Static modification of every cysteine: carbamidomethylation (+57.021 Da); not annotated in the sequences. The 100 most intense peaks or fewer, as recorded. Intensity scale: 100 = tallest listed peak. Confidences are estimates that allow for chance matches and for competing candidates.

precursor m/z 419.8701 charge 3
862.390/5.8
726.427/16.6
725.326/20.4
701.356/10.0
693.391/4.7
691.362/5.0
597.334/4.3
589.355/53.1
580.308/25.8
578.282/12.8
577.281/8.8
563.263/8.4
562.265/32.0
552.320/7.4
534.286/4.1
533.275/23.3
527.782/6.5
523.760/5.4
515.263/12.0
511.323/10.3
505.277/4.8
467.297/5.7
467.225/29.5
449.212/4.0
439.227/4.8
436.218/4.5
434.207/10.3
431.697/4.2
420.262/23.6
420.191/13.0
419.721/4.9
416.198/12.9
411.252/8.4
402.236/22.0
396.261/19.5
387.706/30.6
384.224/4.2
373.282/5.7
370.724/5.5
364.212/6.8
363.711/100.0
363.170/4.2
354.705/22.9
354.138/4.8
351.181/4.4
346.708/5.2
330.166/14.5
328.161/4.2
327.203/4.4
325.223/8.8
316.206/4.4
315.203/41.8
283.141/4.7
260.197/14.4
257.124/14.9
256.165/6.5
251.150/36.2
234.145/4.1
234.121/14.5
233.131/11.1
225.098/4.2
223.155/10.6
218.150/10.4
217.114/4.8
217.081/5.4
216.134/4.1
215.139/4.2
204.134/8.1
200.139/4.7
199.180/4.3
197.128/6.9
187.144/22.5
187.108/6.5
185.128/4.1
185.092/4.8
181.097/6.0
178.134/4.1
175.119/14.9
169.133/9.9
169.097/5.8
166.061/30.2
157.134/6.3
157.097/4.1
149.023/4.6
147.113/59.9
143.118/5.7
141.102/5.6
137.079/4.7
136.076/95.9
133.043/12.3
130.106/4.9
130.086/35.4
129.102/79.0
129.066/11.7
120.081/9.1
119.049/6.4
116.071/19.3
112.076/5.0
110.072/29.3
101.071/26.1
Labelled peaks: y(1)-H2O 129.102 | y(1)-NH3 130.086 | y(1)-H2O isotope 130.106 | immonium C(cam) 133.043 | immonium Y 136.076 | immonium Y isotope 137.079 | y(1) 147.113 | y(2)-H2O 200.139 | b(2) 216.134 | y(2) 218.150 | y(3) 315.203 | y(3) isotope 316.206 | y(6)++ 363.170 | y(4)-H2O 384.224 | y(4) 402.236 | b(4)-H2O 416.198 | b(4) 434.207 | a(5) 505.277 | b(5)-H2O 515.263 | b(5) 533.275 | y(5) 562.265 | y(5) isotope 563.263 | y(6) 725.326
Sequence: KSMSVYCSPAK (very strong)
PTMs: only the fixed ones
Theoretical neutral mass: 1256.5893 Da
Explained intensity: 36%
Cleavages seen: 8 of 10
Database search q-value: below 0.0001
From protein: Sarcoplasmic/endoplasmic reticulum calcium ATPase 1 (Atp2a1, Q8R429)
Protein positions: 492-502
Organism: Mus musculus
Observed mass: 1256.588 Da
Residues the ladder does not order: K1-S2, M3-S4

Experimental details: The sample was sourced from Mus musculus. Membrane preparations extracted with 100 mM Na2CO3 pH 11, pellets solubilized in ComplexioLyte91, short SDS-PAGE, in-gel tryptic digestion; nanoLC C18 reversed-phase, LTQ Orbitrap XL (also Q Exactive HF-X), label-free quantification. Experimental condition: genotype: wild type; material: skeletal muscle; extract: integral membrane fraction (carbonate-extracted); time: adult. The digestion used trypsin.